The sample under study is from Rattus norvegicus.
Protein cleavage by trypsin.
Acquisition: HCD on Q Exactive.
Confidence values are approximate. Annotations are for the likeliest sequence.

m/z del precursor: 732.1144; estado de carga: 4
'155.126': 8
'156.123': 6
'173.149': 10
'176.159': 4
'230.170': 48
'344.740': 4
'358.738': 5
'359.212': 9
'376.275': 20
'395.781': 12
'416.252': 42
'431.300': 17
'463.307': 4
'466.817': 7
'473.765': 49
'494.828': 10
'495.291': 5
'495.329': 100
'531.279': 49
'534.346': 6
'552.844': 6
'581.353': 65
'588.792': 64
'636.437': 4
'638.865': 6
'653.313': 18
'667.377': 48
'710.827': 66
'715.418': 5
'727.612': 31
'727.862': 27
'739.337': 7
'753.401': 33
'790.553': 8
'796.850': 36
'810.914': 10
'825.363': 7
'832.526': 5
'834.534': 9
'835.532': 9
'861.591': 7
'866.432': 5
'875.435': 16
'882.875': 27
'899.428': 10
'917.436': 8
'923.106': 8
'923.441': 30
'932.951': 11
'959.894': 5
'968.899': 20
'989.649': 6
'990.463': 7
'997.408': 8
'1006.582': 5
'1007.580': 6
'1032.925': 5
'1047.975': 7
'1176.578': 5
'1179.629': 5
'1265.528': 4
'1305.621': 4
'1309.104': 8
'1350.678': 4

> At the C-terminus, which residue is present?
It is lysine (K).

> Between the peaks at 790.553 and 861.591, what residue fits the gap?
Spacing 71.038 -> alanine (A), residue mass 71.037.

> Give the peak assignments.
y1 +K[+229.1629]	376.275
y3 +GK[+229.1629]	790.553
y3++	395.781
y4 +A	861.591
y4++	431.300
y5++ +A	466.817
y6 +G	989.649
y6++	495.329
y7++ +D	552.844
y8++ +G	581.353
y9++ +D	638.865
y10++ +G	667.377
y12++ +GD	753.401
y13++ +D	810.914
y14++ +E	875.435
y15++ +D	932.951
y16++ +D	990.463
y17++ +D	1047.975
b1 +[+229.1629]-E	359.212
b2++ +K[+229.1629]	358.738
b3++ +D	416.252
b4++ +D	473.765
b5++ +D	531.279
b6 +D	1176.578
b6++	588.792
b7 +E	1305.621
b7++	653.313
b8++ +D	710.827
b9++ +G	739.337
b10++ +D	796.850
b11++ +G	825.363
b12++ +D	882.875
b14++ +GD	968.899
b15++ +G	997.408
b16++ +A	1032.925
y14-H2O++	866.432
b14-H2O++	959.894
p-H2O++++	727.612
p-NH3++++	727.862
tag ion	230.170

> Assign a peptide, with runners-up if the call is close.
* [+229.1629]-EK[+229.1629]DDDDEDGDGDGDGAAGK[+229.1629]K[+229.1629]	99%

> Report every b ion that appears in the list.
b1, b2, b3, b4, b5, b6, b7, b8, b9, b10, b11, b12, b14, b15 and b16.

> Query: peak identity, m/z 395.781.
m/z 395.781 is due to y3++, that is, the last 3 residues (GKK), charge 2+.

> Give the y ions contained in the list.
y1, y3, y4, y5, y6, y7, y8, y9, y10, y12, y13, y14, y15, y16 and y17.